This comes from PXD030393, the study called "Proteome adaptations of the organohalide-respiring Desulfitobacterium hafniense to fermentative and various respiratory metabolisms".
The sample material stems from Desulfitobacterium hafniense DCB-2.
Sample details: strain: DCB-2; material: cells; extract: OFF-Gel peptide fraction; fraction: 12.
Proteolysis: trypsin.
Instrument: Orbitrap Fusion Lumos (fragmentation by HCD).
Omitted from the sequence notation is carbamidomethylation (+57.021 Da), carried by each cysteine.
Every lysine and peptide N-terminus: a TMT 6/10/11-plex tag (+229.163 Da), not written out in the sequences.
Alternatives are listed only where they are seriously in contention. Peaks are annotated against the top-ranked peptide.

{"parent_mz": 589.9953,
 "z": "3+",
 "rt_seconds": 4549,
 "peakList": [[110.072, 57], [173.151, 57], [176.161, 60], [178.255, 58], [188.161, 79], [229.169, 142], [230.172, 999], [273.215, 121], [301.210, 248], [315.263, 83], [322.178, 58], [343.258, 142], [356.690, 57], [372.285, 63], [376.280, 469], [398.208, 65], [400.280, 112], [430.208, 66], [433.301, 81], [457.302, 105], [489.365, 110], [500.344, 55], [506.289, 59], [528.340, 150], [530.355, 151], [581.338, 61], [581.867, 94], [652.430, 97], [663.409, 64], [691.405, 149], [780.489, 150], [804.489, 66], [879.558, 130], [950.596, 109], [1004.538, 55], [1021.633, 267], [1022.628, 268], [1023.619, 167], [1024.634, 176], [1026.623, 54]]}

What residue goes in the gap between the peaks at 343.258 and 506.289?
A residue mass of 163.030, that of methionine (M) with dioxidation, matches the observed gap of 163.031.

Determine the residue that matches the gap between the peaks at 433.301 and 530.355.
The observed gap, 97.054, agrees with the residue mass of proline (P), 97.053.

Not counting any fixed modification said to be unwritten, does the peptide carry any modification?
Yes, it bears dioxidation on M2 and oxidation on M5.

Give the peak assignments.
[(110.07, "Imm-H"), (230.17, "whole tag"), (315.26, "a(1)"), (322.18, "b(3)²⁺"), (343.26, "b(1)"), (356.69, "b(4)-H2O²⁺"), (376.28, "y(1)"), (430.21, "b(5)-H2O²⁺"), (433.30, "y(2)"), (506.29, "b(2)"), (530.36, "y(3)")]

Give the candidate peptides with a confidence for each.
LM(diox)HSM(ox)LFTPGK, probability 85%

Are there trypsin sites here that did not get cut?
No missed cleavages.

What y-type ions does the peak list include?
y1, y2 and y3.